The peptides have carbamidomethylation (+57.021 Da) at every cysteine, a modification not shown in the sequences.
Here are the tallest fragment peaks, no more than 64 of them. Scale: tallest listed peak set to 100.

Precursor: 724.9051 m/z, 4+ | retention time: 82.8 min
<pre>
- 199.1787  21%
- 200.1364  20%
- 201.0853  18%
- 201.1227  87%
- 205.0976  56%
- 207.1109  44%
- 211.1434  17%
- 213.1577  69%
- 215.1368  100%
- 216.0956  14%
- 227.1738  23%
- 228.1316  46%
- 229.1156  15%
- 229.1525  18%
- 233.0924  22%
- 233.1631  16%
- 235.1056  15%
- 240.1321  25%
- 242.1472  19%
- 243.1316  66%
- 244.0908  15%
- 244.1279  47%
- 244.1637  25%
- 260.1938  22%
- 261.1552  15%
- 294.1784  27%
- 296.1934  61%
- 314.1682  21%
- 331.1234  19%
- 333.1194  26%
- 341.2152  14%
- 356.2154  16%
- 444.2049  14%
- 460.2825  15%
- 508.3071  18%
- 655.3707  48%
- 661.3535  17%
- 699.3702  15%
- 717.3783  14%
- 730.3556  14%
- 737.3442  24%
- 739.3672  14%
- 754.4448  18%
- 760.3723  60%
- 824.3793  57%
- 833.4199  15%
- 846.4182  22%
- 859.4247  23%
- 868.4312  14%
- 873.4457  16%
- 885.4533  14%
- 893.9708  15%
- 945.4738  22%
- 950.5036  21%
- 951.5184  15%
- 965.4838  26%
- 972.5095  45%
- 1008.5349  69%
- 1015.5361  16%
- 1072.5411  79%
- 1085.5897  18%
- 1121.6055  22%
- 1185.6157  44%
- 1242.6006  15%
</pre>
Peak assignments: b2 215.1368, int. IGG 228.1316, y2 260.1938, b3-H2O 296.1934, int. LEA 314.1682, int. IIGG 341.2152, y4 508.3071, y5 655.3707, y6 754.4448, y9-CH4SO 951.5184, y10-CH4SO 1008.5349, y9 1015.5361, y10 1072.5411, b21²⁺ 1121.6055, y11 1185.6157
Rank 1: ITVLEALLDKCDKVIIGGGM(ox)VFTFLK
Match confidence: 0.90
PTMs: oxidation on M20
Elemental formula: C133H222N30O37S2
Mass error: +2.0 ppm
Explained intensity: 32%
Cleavages seen: 8 of 25
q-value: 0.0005
Protein match: Phosphoglycerate kinase (PGK1, Q9M7P7)
Organism: Phaeodactylum tricornutum
Measured neutral mass: 2895.591 Da
Residues the ladder does not order: I1-T2, V3-I15, G18-M20, T23-F24, L25-K26

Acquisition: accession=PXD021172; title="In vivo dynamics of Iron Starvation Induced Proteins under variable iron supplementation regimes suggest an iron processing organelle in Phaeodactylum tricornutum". Organism(s): Phaeodactylum tricornutum. The study follows the in vivo localisation of fluorescently tagged iron starvation induced proteins in the diatom Phaeodactylum tricornutum under different iron sources and iron status. A global proteomic analysis compared iron-deficient cells with iron-deficient cells exposed to the siderophore-analogue gallium-desferrichrome (Ga(III)-DFCH) to identify cellular responses to siderophores. Conditions of this sample: material: cells. Proteins were cut into peptides with trypsin. The mass spectrometer was Q Exactive Plus.